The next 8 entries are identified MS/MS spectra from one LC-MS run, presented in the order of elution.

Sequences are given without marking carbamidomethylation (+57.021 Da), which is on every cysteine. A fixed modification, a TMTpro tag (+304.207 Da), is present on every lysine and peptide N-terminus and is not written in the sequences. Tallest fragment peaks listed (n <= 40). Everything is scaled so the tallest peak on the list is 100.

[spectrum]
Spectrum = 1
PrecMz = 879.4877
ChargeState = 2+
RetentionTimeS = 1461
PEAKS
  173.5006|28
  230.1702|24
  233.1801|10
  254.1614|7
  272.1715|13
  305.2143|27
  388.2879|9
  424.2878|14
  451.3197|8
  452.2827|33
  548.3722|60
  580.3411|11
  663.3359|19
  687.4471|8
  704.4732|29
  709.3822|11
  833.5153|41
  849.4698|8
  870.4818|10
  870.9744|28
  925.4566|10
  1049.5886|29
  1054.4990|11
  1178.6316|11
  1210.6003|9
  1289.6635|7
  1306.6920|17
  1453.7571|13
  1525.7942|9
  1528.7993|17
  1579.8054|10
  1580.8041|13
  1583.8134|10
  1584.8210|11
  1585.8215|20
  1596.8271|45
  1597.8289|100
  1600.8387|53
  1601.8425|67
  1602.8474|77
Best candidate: FQESEERPK
Match confidence: high, 99%
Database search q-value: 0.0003
Explained peaks:
m/z 305.2143: tag ion
m/z 424.2878: a1
m/z 451.3197: y1
m/z 452.2827: b1
m/z 548.3722: y2
m/z 580.3411: b2
m/z 687.4471: y3-NH3
m/z 704.4732: y3
m/z 709.3822: b3
m/z 833.5153: y4
m/z 870.4818: parent-H2O^2+
m/z 870.9744: parent-NH3^2+
m/z 925.4566: b5
m/z 1049.5886: y6
m/z 1054.4990: b6
m/z 1178.6316: y7
m/z 1210.6003: b7
m/z 1306.6920: y8

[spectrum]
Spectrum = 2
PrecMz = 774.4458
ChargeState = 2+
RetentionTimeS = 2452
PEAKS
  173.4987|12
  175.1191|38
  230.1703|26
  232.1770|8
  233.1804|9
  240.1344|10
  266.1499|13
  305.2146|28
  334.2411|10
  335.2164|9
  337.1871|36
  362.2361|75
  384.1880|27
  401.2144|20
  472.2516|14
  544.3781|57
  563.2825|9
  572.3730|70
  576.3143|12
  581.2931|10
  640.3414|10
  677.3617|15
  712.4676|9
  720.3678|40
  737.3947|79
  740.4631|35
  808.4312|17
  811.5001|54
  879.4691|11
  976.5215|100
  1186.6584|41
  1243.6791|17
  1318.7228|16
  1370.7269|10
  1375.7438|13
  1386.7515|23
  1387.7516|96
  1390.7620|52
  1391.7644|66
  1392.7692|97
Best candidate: GPLPAAPPAAPER
Match confidence: high, 99%
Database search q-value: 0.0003
Explained peaks:
m/z 175.1191: y1
m/z 240.1344: internal-PAA
m/z 266.1499: internal-APP
m/z 305.2146: tag ion
m/z 334.2411: a1
m/z 337.1871: internal-PAAP
m/z 362.2361: b1
m/z 384.1880: y3-NH3
m/z 401.2144: y3
m/z 472.2516: y4
m/z 544.3781: a3
m/z 563.2825: internal-PPAAPE
m/z 572.3730: b3
m/z 640.3414: y6
m/z 712.4676: a5
m/z 720.3678: y7-NH3
m/z 737.3947: y7
m/z 740.4631: b5
m/z 808.4312: y8
m/z 811.5001: b6
m/z 879.4691: y9
m/z 976.5215: y10
m/z 1186.6584: y12

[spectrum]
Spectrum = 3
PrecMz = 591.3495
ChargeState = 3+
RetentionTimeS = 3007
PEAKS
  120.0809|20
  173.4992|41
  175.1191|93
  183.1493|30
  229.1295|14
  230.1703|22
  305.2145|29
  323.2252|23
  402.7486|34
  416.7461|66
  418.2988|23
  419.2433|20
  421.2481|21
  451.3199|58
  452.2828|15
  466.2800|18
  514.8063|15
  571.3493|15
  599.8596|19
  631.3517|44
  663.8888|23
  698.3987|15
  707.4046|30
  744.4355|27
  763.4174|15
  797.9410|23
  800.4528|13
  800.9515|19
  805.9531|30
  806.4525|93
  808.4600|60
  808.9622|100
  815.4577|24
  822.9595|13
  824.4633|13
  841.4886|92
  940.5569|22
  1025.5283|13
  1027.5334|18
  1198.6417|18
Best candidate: LREEVPLGQSIAR
Match confidence: high, 99%
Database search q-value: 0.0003
Explained peaks:
m/z 175.1191: y1
m/z 229.1295: y2-NH3
m/z 305.2145: tag ion
m/z 416.7461: b4^2+
m/z 418.2988: b1
m/z 421.2481: y8^2+
m/z 466.2800: b5^2+
m/z 514.8063: b6^2+
m/z 571.3493: b7^2+
m/z 599.8596: b8^2+
m/z 631.3517: y6
m/z 663.8888: b9^2+
m/z 698.3987: b10-H2O^2+
m/z 707.4046: b10^2+
m/z 744.4355: y7
m/z 815.4577: b4-NH3
m/z 824.4633: y8-NH3
m/z 841.4886: y8
m/z 940.5569: y9
m/z 1198.6417: y11

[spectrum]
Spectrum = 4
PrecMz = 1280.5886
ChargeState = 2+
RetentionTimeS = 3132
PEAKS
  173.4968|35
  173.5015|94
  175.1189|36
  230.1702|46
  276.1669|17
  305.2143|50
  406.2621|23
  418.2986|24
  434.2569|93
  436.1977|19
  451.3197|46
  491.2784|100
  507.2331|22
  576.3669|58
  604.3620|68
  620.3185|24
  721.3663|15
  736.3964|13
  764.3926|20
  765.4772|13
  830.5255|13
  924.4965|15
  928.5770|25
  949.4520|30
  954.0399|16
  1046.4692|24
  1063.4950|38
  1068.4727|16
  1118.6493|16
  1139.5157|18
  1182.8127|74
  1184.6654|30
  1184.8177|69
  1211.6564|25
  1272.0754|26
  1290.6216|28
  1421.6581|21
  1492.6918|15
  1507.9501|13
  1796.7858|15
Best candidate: EGICGSCAMNINGGNTLACTR
Match confidence: high, 99%
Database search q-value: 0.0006
Explained peaks:
m/z 175.1189: y1
m/z 276.1669: y2
m/z 305.2143: tag ion
m/z 406.2621: a1
m/z 434.2569: b1
m/z 436.1977: y3
m/z 491.2784: b2
m/z 507.2331: y4
m/z 576.3669: a3
m/z 604.3620: b3
m/z 620.3185: y5
m/z 721.3663: y6
m/z 736.3964: a4
m/z 764.3926: b4
m/z 949.4520: y9
m/z 1046.4692: y10-NH3
m/z 1063.4950: y10
m/z 1068.4727: b7
m/z 1139.5157: b8
m/z 1272.0754: parent-NH3^2+
m/z 1290.6216: y12
m/z 1421.6581: y13
m/z 1492.6918: y14
m/z 1796.7858: y17

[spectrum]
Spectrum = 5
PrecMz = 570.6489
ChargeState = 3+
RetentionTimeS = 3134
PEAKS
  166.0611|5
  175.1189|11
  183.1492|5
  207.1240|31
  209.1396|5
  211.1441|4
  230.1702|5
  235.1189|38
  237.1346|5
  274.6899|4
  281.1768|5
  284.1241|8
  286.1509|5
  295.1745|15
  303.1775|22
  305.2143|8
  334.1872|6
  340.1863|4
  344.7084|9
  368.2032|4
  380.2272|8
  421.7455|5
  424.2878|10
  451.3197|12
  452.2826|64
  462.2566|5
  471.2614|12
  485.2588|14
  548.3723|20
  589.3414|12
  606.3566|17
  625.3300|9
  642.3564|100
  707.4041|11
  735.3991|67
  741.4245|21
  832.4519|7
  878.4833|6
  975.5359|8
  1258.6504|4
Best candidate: FPGEPHVPLEQR
Match confidence: high, 99%
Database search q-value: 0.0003
Explained peaks:
m/z 175.1189: y1
m/z 183.1492: internal-PL-CO
m/z 207.1240: internal-PH-CO
m/z 209.1396: internal-HV-CO
m/z 211.1441: internal-PL
m/z 235.1189: internal-PH
m/z 237.1346: internal-HV
m/z 284.1241: internal-PGE
m/z 286.1509: y2-NH3
m/z 303.1775: y2
m/z 305.2143: tag ion
m/z 334.1872: internal-PHV
m/z 340.1863: internal-PLE
m/z 424.2878: a1
m/z 452.2826: b1
m/z 485.2588: b6^2+
m/z 606.3566: b3
m/z 625.3300: y5-NH3
m/z 642.3564: y5
m/z 707.4041: a4
m/z 735.3991: b4
m/z 741.4245: y6
m/z 832.4519: b5
m/z 878.4833: y7
m/z 975.5359: y8
m/z 1258.6504: y11

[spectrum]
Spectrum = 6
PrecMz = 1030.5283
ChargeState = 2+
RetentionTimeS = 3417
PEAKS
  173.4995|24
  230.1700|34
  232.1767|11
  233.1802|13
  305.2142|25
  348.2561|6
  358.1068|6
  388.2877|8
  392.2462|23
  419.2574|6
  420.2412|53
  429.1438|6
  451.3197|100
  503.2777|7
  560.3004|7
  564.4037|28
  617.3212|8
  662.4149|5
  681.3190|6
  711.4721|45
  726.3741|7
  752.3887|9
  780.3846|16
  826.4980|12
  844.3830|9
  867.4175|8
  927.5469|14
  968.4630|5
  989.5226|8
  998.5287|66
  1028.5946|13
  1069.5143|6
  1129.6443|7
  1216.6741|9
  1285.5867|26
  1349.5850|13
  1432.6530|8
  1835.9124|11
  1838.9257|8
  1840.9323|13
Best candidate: DM[Oxidation]GGYSTTTDFIK
Match confidence: high, 99%
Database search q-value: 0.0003
Explained peaks:
m/z 305.2142: tag ion
m/z 392.2462: a1
m/z 420.2412: b1
m/z 451.3197: y1
m/z 503.2777: b2-CH4SO
m/z 560.3004: b3-CH4SO
m/z 564.4037: y2
m/z 617.3212: b4-CH4SO
m/z 681.3190: b4
m/z 711.4721: y3
m/z 780.3846: b5-CH4SO
m/z 826.4980: y4
m/z 844.3830: b5
m/z 867.4175: b6-CH4SO
m/z 927.5469: y5
m/z 968.4630: b7-CH4SO
m/z 998.5287: parent-CH4SO^2+
m/z 1028.5946: y6
m/z 1069.5143: b8-CH4SO
m/z 1129.6443: y7
m/z 1216.6741: y8
m/z 1285.5867: b10-CH4SO
m/z 1349.5850: b10
m/z 1432.6530: b11-CH4SO

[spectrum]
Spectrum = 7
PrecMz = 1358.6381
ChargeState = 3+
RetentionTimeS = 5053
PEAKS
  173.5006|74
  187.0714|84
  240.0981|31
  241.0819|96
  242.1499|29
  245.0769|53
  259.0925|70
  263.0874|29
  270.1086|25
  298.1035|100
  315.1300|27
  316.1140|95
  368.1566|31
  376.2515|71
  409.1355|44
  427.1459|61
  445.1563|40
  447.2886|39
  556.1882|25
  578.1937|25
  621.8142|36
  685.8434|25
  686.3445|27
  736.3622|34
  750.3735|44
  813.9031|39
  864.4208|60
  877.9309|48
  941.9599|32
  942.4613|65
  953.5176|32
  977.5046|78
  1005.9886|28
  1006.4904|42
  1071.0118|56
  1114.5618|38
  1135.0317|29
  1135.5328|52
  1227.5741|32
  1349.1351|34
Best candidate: AACEQLHQQQQQQQEETTAATLLLQGEEEGEED
Match confidence: fairly high, 90%
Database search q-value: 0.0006
Explained peaks:
m/z 245.0769: y2-H2O
m/z 263.0874: y2
m/z 298.1035: internal-GEE-H2O
m/z 315.1300: internal-QGE
m/z 316.1140: internal-GEE
m/z 376.2515: b1
m/z 445.1563: internal-GEEE
m/z 447.2886: b2
m/z 578.1937: y5
m/z 621.8142: b8^2+
m/z 685.8434: b9^2+
m/z 686.3445: b9^2+ M+1
m/z 736.3622: b4
m/z 813.9031: b11^2+
m/z 864.4208: b5
m/z 877.9309: b12^2+
m/z 941.9599: b13^2+
m/z 942.4613: b13^2+ M+1
m/z 977.5046: b6
m/z 1005.9886: b14^2+
m/z 1006.4904: b14^2+ M+1
m/z 1114.5618: b7
m/z 1135.0317: b16^2+
m/z 1135.5328: b16^2+ M+1
m/z 1227.5741: b18-NH3^2+
m/z 1349.1351: b21-NH3^2+

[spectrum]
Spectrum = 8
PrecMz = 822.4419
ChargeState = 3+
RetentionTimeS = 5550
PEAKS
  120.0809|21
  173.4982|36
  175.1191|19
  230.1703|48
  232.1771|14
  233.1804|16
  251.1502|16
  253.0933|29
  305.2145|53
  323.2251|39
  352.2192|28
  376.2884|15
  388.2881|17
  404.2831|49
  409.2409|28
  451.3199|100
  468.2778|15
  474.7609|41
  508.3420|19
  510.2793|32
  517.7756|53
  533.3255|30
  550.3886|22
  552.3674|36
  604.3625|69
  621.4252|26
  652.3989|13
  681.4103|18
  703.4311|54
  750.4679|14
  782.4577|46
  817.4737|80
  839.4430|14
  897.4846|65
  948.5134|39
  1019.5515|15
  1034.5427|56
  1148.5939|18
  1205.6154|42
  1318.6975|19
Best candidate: VEAVNMAEGIIHDTETK
Match confidence: high, 99%
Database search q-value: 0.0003
Explained peaks:
m/z 251.1502: internal-IH
m/z 253.0933: internal-HD
m/z 305.2145: tag ion
m/z 376.2884: a1
m/z 404.2831: b1
m/z 451.3199: y1
m/z 517.7756: y6^2+
m/z 533.3255: b2
m/z 552.3674: y2
m/z 604.3625: b3
m/z 681.4103: y3
m/z 703.4311: b4
m/z 782.4577: y4
m/z 817.4737: b5
m/z 897.4846: y5
m/z 948.5134: b6
m/z 1019.5515: b7
m/z 1034.5427: y6
m/z 1148.5939: b8
m/z 1205.6154: b9
m/z 1318.6975: b10

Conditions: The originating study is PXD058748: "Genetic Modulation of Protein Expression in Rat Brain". The specimen is from Rattus norvegicus. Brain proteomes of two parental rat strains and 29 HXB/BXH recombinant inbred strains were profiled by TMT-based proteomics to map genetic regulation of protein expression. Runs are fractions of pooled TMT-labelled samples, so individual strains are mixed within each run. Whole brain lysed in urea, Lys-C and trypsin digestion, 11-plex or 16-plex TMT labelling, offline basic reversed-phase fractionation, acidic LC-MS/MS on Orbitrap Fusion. Experimental condition: material: whole brain. Proteins were proteolysed with trypsin. Instrument: Orbitrap Fusion, HCD.